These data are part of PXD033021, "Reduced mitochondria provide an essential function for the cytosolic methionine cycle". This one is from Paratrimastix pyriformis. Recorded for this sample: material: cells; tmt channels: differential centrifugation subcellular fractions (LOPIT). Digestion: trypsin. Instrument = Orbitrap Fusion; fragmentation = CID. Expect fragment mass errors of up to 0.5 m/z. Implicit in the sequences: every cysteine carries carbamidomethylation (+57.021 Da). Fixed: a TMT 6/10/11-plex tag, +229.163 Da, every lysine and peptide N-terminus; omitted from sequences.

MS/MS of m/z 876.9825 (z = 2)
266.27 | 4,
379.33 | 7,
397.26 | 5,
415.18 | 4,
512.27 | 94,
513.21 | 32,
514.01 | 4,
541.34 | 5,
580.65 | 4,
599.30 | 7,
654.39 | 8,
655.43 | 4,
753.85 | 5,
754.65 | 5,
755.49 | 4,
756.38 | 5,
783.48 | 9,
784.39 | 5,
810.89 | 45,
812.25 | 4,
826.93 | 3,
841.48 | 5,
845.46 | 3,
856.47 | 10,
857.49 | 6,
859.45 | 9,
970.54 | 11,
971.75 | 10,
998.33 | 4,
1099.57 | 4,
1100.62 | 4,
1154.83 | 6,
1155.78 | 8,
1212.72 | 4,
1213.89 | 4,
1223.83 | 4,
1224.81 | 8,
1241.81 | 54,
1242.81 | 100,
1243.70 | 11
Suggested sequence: TPIITTGGPSSPPALD (0.99)
Modified residues: only the fixed ones; Chemical formula: C75[13C]4H130N17[15N]O26; Theoretical neutral mass: 1751.9508 Da; Mass error: -0.2 ppm; Matched intensity: 52%; Bonds covered: 8 of 15; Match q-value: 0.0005; Protein: Uncharacterized protein (PAPYR_10355, A0ABQ8UAC9); Residues: 126-141; Neutral mass: 1751.950 Da; Order taken from the database: T1-I3, P9-S10, P13-D16
Matched peaks: 415.18 -> y4, 512.27 -> y5, 599.30 -> y6, 783.48 -> y8, 998.33 -> y11, 1099.57 -> y12, 1212.72 -> y13, 541.34 -> b3, 654.39 -> b4, 755.49 -> b5, 856.47 -> b6, 970.54 -> b8, 1241.81 -> b11, 397.26 -> y4-H2O, 1223.83 -> b11-H2O, 513.21 -> y5 M+1, 655.43 -> b4 M+1, 784.39 -> y8 M+1, 857.49 -> b6 M+1